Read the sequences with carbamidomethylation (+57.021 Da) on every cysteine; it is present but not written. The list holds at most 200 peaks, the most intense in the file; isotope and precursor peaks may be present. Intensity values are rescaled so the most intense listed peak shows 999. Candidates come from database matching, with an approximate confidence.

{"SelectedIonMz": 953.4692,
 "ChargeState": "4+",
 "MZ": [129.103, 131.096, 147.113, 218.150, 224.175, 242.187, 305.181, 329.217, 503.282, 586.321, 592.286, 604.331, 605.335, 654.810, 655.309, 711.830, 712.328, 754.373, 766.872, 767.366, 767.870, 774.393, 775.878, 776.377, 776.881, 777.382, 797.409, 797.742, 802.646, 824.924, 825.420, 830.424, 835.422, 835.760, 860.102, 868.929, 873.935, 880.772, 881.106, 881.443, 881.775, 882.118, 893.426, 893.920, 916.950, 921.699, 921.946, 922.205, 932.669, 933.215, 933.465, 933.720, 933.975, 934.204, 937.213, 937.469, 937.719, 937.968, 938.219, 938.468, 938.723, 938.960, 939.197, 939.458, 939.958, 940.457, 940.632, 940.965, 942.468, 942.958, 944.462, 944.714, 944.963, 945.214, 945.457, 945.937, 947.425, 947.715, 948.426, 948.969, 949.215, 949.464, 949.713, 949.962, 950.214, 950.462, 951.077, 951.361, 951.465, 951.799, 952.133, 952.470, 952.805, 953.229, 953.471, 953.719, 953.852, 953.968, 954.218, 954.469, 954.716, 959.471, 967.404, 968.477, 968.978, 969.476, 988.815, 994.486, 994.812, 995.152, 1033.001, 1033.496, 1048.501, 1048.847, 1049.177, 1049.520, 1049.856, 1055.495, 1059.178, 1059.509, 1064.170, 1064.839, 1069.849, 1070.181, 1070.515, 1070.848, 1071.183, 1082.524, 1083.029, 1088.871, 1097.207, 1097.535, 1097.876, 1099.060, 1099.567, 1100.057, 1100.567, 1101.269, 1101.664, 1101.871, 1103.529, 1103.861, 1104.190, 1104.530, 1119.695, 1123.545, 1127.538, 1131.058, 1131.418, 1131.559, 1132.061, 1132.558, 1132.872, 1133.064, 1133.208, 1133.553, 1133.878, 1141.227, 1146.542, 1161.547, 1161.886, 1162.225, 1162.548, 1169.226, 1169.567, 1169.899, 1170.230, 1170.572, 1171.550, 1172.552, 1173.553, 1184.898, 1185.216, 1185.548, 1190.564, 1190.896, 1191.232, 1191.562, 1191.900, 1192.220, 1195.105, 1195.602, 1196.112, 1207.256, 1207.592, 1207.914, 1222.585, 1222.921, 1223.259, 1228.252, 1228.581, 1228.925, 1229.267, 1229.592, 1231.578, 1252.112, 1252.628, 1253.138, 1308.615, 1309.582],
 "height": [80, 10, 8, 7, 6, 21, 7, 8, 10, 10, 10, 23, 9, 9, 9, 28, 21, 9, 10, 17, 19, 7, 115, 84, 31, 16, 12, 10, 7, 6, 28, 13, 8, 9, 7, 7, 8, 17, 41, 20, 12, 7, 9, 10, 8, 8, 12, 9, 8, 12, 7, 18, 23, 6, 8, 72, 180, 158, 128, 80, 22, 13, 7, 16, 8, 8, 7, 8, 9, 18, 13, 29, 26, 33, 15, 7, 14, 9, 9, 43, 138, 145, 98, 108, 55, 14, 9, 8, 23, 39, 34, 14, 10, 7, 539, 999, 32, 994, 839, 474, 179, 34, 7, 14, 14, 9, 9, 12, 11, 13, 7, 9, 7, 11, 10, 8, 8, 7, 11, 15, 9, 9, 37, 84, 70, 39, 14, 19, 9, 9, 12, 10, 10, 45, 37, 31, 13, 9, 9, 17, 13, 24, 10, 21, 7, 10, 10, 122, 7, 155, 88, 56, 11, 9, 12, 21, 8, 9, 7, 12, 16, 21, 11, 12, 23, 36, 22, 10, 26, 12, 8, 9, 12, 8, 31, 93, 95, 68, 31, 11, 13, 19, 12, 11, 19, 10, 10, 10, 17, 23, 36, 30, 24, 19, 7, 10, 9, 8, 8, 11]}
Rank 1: KLSSSTPEEPDHNKPVEGTETATRPATNAELM(ox)ASAK
Confidence in the match: secure
Modified residues: oxidation on M32
Precursor mass error: +2.6 ppm
Matched intensity: 78%
Stretches of unproven order: P7-E8, P10-D11, G18-E20, A22-E30, L31-A33
Peaks accounted for:
y1-H2O 129.103
y1 147.113
y2 218.150
b2-H2O 224.175
b2 242.187
y3 305.181
b3 329.217
b5 503.282
b6-H2O 586.321
int(PDHNK) 592.286
b6 604.331
b6 iso1 605.335
b12(2+) 654.810
b12(2+) iso1 655.309
b13(2+) 711.830
b13(2+) iso1 712.328
y22(3+) 754.373
b14-H2O(2+) 766.872
b14-NH3(2+) 767.366
b14-NH3(2+) iso1 767.870
y15(2+) 774.393
b14(2+) 775.878
b14(2+) iso1 776.377
b14(2+) iso2 776.881
b14(2+) iso3 777.382
y16(2+) 824.924
b8 830.424
b16(2+) 873.935
y25(3+) 880.772
y25(3+) iso1 881.106
y25(3+) iso2 881.443
y25(3+) iso3 881.775
precursor-CH4SO(4+) 937.469
precursor-CH4SO(4+) iso1 937.719
precursor-CH4SO(4+) iso2 937.968
precursor-CH4SO(4+) iso3 938.219
precursor-H2O(4+) 948.969
precursor-NH3(4+) 949.215
precursor-NH3(4+) iso1 949.464
precursor-NH3(4+) iso2 949.713
precursor-NH3(4+) iso3 949.962
y27(3+) 951.465
y27(3+) iso1 951.799
y27(3+) iso2 952.133
y27(3+) iso3 952.470
precursor(4+) 953.471
precursor(4+) iso1 953.719
precursor(4+) iso2 953.968
precursor(4+) iso3 954.218
b9 959.471
y19(2+) 968.477
y19(2+) iso1 968.978
y19(2+) iso2 969.476
y28(3+) 994.486
y28(3+) iso1 994.812
y28(3+) iso2 995.152
y20(2+) 1033.001
y20(2+) iso1 1033.496
b30(3+) 1059.178
b30(3+) iso1 1059.509
y30(3+) 1069.849
y30(3+) iso1 1070.181
y30(3+) iso2 1070.515
y30(3+) iso3 1070.848
y21(2+) 1082.524
y21(2+) iso1 1083.029
y22-CH4SO(2+) 1099.060
y22-CH4SO(2+) iso1 1099.567
y22-CH4SO(2+) iso2 1100.057
y22-CH4SO(2+) iso3 1100.567
y31(3+) 1103.529
y31(3+) iso1 1103.861
y31(3+) iso2 1104.190
y31(3+) iso3 1104.530
b21-H2O(2+) 1123.545
y22(2+) 1131.058
y22(2+) iso1 1131.559
y22(2+) iso2 1132.061
y22(2+) iso3 1132.558
y33(3+) 1161.547
y33(3+) iso1 1161.886
y33(3+) iso2 1162.225
y33(3+) iso3 1162.548
b11 1171.550
b11 iso1 1172.552
b11 iso2 1173.553
y34(3+) 1190.564
y34(3+) iso1 1190.896
y34(3+) iso2 1191.232
y34(3+) iso3 1191.562
y23(2+) 1195.105
y23(2+) iso1 1195.602
y23(2+) iso2 1196.112
y35(3+) 1228.252
y35(3+) iso1 1228.581
y35(3+) iso2 1228.925
y35(3+) iso3 1229.267
y24(2+) 1252.112
y24(2+) iso1 1252.628
y24(2+) iso2 1253.138
b12 1308.615

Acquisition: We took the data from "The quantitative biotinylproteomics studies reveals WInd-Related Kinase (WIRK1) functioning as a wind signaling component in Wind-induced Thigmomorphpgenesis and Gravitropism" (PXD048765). Organism of origin: Arabidopsis thaliana. Sample details: material: aerial parts; treatment: wind 4 m/s for 5 min; genotype: MKK2-TurboID transgenic. Data were collected on Orbitrap Fusion Lumos.